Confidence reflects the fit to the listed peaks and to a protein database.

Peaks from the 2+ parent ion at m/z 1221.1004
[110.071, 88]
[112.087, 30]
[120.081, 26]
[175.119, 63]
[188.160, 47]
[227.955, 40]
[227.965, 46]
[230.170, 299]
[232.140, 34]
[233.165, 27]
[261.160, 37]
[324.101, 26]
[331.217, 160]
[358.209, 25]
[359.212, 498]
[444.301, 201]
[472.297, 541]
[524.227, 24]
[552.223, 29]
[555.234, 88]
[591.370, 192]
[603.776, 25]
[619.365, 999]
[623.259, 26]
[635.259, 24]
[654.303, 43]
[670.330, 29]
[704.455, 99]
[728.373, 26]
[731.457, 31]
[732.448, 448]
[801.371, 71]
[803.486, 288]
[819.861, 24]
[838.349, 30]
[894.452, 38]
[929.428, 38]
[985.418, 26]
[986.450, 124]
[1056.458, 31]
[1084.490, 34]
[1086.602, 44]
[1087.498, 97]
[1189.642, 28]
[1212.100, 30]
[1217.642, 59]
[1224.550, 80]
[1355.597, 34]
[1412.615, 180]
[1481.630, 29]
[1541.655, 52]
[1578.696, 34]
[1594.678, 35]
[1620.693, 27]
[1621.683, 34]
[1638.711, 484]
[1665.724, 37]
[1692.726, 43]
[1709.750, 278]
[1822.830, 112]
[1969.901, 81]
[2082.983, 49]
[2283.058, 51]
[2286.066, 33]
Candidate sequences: {"(tmt)-ELFIAPEGMHTGQFVYC(cam)GR": "very high, 99%"}
Mods: a TMT 6/10/11-plex tag on the N-terminus and carbamidomethylation on C17
Molecular formula: C107[13C]4H166N27[15N]O30S2
Precursor mass error: -0.3 ppm
Bond coverage: 17 of 18
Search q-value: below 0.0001
Residues whose order the peaks leave open: Y16-C17
Peak assignments:
immonium H: 110.07
immonium R-NH3: 112.09
immonium F: 120.08
y1: 175.12
tag ion: 230.17
y2: 232.14
LF-CO internal: 233.17
LF internal: 261.16
YC(cam) internal: 324.10
a1: 331.22
b1: 359.21
a2: 444.30
b2: 472.30
PEGMH internal: 552.22
y4: 555.23
a3: 591.37
y10-H2O^2: 603.78
b3: 619.37
y5: 654.30
a4: 704.46
b11^2: 728.37
b4: 732.45
y6: 801.37
b5: 803.49
y14^2: 819.86
b14^2: 894.45
y7: 929.43
y8: 986.45
b8: 1086.60
y9: 1087.50
a9: 1189.64
prec-H2O^2: 1212.10
b9: 1217.64
y10: 1224.55
y11: 1355.60
y12: 1412.62
y13: 1541.66
y14-H2O: 1620.69
y14-NH3: 1621.68
y14: 1638.71
y15-NH3: 1692.73
y15: 1709.75
y16: 1822.83
y17: 1969.90
y18: 2082.98

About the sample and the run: Source species: Drosophila melanogaster. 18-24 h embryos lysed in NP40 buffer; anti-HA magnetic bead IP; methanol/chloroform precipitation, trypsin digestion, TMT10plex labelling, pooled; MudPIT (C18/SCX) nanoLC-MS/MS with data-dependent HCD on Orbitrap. The sample: material: embryos; time: 18-24 h after egg laying; extract: anti-HA immunoprecipitation; mixed conditions: BRWD3-HA IP and Oregon-R control IP, 3 replicates each. Digested with trypsin. Mass spectrometer Orbitrap Fusion, fragmentation HCD.